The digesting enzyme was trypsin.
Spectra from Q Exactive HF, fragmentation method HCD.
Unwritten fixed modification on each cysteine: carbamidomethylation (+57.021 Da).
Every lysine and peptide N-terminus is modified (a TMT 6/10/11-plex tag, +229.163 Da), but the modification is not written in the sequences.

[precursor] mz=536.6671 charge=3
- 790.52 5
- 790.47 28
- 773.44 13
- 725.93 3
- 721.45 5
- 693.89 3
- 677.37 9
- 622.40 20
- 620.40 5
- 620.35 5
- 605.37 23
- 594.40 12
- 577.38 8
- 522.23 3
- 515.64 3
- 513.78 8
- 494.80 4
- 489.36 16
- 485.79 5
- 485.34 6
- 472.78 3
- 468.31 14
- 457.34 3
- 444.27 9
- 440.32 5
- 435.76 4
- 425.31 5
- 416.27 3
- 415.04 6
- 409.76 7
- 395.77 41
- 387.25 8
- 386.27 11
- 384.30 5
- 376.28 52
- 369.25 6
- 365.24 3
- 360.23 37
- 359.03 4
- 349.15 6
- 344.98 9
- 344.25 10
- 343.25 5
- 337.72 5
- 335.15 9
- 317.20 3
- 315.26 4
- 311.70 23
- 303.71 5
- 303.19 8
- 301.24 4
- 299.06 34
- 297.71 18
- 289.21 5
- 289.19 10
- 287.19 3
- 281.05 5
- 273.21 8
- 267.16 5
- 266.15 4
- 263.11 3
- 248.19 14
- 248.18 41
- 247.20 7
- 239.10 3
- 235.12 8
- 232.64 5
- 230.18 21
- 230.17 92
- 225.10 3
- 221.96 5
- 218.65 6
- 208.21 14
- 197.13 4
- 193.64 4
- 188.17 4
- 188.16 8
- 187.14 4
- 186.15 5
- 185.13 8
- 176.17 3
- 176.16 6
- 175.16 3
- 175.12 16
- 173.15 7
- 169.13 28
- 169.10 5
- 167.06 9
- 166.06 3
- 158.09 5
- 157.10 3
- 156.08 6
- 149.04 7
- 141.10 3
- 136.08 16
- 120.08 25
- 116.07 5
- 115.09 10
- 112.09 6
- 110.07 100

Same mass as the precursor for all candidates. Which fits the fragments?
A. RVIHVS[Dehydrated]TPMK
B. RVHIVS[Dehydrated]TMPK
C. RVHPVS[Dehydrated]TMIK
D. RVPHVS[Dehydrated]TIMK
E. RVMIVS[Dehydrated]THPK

C, i.e. RVHPVS[Dehydrated]TMIK.

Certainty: fairly high, 90%
Peak labels: {"110.07": "imm H", "112.09": "imm R-NH3", "193.64": "b(1)^2", "230.17": "whole tag", "266.15": "internal PVS[Dehydrated]", "303.19": "b(3)-NH3^2", "311.70": "b(3)^2", "360.23": "b(4)^2", "376.28": "y(1)", "386.27": "b(1)", "409.76": "b(5)^2", "435.76": "b(6)-NH3^2", "444.27": "b(6)^2", "457.34": "a(2)", "468.31": "b(2)-NH3", "485.34": "b(2)", "485.79": "b(7)-H2O^2", "489.36": "y(2)", "494.80": "b(7)^2", "594.40": "a(3)", "605.37": "b(3)-NH3", "620.40": "y(3)", "622.40": "b(3)", "721.45": "y(4)", "773.44": "y(5)-NH3", "790.47": "y(5)"}